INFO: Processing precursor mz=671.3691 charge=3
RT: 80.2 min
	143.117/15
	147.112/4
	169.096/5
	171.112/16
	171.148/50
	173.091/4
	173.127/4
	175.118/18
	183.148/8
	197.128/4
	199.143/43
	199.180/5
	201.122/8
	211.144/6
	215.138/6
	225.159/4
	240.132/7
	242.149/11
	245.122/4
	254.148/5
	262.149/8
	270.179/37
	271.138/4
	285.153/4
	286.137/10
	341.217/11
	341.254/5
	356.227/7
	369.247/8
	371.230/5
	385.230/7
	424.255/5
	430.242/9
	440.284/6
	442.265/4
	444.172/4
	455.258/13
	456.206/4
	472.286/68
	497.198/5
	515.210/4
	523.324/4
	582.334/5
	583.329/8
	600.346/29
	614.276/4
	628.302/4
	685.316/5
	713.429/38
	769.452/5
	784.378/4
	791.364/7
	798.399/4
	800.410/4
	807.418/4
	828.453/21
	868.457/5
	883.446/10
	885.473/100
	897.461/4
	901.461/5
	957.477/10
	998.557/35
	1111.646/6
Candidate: VVAVATSDGTLIGDIQPLSR (prob. 0.99)
Mass error: -4.7 ppm
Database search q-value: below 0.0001
Protein match: Putative peptidase (tldD, A0A0K2GAC9)
Location: 181-200
Protein's organism: Nitrospira moscoviensis
Neutral mass: 2011.085 Da
Residues whose order the peaks leave open: T6-G9, P17-L18
Annotated peaks: internal-VA-CO 143.117, internal-VA 171.112, a2 171.148, internal-AT 173.091, internal-LS-CO 173.127, y1 175.118, internal-PL-CO 183.148, internal-TL-H2O 197.128, b2 199.143, internal-LS 201.122, internal-PL 211.144, internal-TL 215.138, internal-IQ 242.149, y2-NH3 245.122, y2 262.149, b3 270.179, internal-IGD 286.137, internal-VAVA 341.217, a4 341.254, b4 369.247, b5 440.284, y4-NH3 455.258, y4 472.286, b6-H2O 523.324, y5-H2O 582.334, y5 600.346, y6 713.429, b9 800.410, y7 828.453, b10-H2O 883.446, y8 885.473, b10 901.461, y9 998.557, y10 1111.646

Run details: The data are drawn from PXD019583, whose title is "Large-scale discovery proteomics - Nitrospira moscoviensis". Taxon: Nitrospira moscoviensis. Experimental condition: run type: fraction series; strain: M-1; genome: NZ_CP011801.1; material: cells; medium: NOB mineral salts medium with nitrite; setting: membrane bioreactor, steady state; extract: soluble protein fraction, high pH reversed-phase fractionated; fraction: high pH fraction 6. The protein sample was treated with trypsin for digestion. Instrument for these spectra: Q Exactive.